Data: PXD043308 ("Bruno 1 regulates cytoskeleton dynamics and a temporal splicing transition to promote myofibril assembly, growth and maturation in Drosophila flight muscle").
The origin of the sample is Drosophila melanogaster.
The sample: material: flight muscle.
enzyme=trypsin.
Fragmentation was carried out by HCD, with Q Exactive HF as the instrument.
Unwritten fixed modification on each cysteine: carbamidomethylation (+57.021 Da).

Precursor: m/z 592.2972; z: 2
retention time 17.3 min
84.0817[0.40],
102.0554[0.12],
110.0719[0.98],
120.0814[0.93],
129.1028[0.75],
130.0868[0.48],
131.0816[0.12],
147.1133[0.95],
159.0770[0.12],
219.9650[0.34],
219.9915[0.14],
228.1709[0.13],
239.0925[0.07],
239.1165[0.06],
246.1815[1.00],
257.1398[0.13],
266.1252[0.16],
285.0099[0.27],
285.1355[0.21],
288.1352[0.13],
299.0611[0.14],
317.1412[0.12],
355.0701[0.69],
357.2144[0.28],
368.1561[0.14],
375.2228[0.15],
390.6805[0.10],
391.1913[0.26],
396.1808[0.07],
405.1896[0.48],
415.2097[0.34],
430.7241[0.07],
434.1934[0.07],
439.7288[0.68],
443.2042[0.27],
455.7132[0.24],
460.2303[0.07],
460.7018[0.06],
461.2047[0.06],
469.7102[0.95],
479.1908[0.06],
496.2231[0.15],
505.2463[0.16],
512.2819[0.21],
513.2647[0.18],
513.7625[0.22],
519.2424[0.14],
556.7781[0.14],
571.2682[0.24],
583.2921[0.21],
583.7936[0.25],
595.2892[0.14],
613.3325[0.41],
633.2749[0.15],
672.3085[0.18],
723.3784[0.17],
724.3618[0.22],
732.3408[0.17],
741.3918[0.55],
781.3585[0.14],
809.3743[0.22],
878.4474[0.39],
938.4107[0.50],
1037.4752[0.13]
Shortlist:
- ASFHQTHEVK | near certain
Modifications: none
Molecular formula: C52H78N16O16
Precursor mass error: +1.4 ppm
Matched intensity: 81%
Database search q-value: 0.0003
Protein match: Larval serum protein 1 beta chain (Lsp1beta, P11996)
Location: 17-26
Taxon: Drosophila melanogaster
Neutral mass: 1182.580 Da
Stretches of unproven order: none
Peaks accounted for: 246.1815 y2+; 110.0719 Imm-H; 147.1133 y1+; 469.7102 b8++; 120.0814 Imm-F; 129.1028 y1-H2O+; 439.7288 y7++; 741.3918 y6+; 938.4107 b8+; 130.0868 y1-NH3+; 405.1896 b7++; 613.3325 y5+; 84.0817 Imm-K-NH3; 878.4474 y7+; 415.2097 a4+; 357.2144 y3-H2O+; 443.2042 b4+; 583.7936 p-H2O++ iso1; 571.2682 b5+; 513.7625 y8++ iso1; 724.3618 y6-NH3+; 809.3743 b7+; 285.1355 int(FH); 583.2921 p-H2O++; 512.2819 y4+; 672.3085 b6+; 513.2647 y8++; 723.3784 y6-H2O+; 266.1252 int(HQ); 375.2228 y3+; 556.7781 y9++; 368.1561 int(THE); 519.2424 b9++; 1037.4752 b9+; 257.1398 int(FH-CO); 228.1709 y2-H2O+; 288.1352 b3-H2O+; 159.0770 b2+; 131.0816 a2+; 102.0554 Imm-E; 430.7241 y7-H2O++; 396.1808 b7-H2O++; 461.2047 b8-H2O++ iso1; 460.7018 b8-H2O++; 239.1165 int(TH)